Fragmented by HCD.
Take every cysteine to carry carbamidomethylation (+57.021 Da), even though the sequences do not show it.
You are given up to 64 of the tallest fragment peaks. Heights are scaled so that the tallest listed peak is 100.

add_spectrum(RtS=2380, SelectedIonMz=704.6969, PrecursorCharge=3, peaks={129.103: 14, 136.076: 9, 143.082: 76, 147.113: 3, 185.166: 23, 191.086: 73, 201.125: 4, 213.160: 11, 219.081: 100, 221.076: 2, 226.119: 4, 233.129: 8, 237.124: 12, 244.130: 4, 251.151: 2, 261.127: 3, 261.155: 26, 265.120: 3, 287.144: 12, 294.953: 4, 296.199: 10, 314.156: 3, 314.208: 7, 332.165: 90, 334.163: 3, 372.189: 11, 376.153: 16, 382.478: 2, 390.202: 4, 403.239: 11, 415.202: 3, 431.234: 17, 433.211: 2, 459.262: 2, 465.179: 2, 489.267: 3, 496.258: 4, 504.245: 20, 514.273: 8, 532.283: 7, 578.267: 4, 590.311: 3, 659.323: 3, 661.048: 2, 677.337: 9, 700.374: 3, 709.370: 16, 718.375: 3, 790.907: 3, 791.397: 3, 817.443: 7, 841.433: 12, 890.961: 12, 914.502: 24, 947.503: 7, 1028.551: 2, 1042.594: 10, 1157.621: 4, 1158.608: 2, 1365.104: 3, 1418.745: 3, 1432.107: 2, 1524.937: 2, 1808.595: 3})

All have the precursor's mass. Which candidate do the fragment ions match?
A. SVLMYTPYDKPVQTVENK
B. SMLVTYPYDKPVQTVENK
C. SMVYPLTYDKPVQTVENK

B (SMLVTYPYDKPVQTVENK). Matched ions (b and y): 13 for A, 19 for B and 13 for C.

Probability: 0.99
Ions assigned: 147.113: y1+; 261.155: y2+; 390.202: y3+; 489.267: y4+; 590.311: y5+; 718.375: y6+; 817.443: y7+; 914.502: y8+; 1042.594: y9+; 1157.621: y10+; 709.370: y12++; 790.907: y13++; 841.433: y14++; 890.961: y15++; 947.503: y16++; 219.081: b2+; 332.165: b3+; 431.234: b4+; 532.283: b5+; 129.103: y1-H2O+; 244.130: y2-NH3+; 372.189: y3-H2O+; 287.144: y5-NH3++; 700.374: y6-H2O+; 314.156: b3-H2O+; 514.273: b5-H2O+; 677.337: b6-H2O+; 191.086: a2+; 403.239: a4+; 185.166: LV-CO internal; 201.125: VT internal; 213.160: LV internal; 237.124: TY-CO internal; 265.120: TY internal; 296.199: LVT-H2O internal; 314.208: LVT internal; 376.153: PYD internal; 504.245: PYDK internal; 136.076: imm(Y)